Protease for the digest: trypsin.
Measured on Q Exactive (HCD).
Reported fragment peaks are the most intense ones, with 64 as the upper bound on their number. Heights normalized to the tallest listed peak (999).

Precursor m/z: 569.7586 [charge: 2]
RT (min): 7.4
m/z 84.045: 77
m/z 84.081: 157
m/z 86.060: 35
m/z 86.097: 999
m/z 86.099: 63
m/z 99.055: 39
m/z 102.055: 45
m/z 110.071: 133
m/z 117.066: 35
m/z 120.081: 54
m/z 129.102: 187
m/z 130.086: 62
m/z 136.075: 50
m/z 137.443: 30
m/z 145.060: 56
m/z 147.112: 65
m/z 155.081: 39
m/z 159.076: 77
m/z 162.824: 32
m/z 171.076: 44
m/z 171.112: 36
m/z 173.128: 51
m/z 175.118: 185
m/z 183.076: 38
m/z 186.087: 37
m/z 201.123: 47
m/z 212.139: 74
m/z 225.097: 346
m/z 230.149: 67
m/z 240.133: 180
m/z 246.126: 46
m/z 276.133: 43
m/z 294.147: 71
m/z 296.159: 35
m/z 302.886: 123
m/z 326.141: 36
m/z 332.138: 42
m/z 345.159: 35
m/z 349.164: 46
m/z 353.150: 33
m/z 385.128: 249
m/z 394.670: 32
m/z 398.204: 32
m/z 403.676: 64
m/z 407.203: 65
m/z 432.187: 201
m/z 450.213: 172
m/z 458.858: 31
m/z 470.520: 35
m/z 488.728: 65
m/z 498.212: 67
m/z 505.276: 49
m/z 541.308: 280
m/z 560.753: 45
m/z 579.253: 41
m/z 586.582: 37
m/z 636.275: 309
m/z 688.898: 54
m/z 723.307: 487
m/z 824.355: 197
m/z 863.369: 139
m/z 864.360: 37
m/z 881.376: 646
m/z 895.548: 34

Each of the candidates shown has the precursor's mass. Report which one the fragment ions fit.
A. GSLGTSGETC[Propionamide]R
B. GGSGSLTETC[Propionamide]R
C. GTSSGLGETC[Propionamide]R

Option A, GSLGTSGETC[Propionamide]R. Matched b and y fragment ions: 9 for A, 4 for B and 6 for C.

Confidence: 0.90
Ion assignments:
| m/z | ion |
|---|---|
| 84.045 | imm E-18 |
| 86.097 | imm L/I |
| 102.055 | imm E |
| 117.066 | a2 |
| 145.060 | b2 |
| 159.076 | int(GT) |
| 171.112 | int(LG) |
| 173.128 | int(SL-28) |
| 175.118 | y1 |
| 201.123 | int(SL) |
| 230.149 | a3 |
| 240.133 | b3-18 |
| 332.138 | y2-17 |
| 349.164 | y2 |
| 353.150 | y6-18^2+ |
| 398.204 | b5-18 |
| 403.676 | y7-18^2+ |
| 432.187 | y8-18^2+ |
| 450.213 | y3 |
| 488.728 | y9-18^2+ |
| 560.753 | p-18^2+ |
| 579.253 | y4 |
| 636.275 | y5 |
| 723.307 | y6 |
| 824.355 | y7 |
| 863.369 | y8-18 |
| 881.376 | y8 |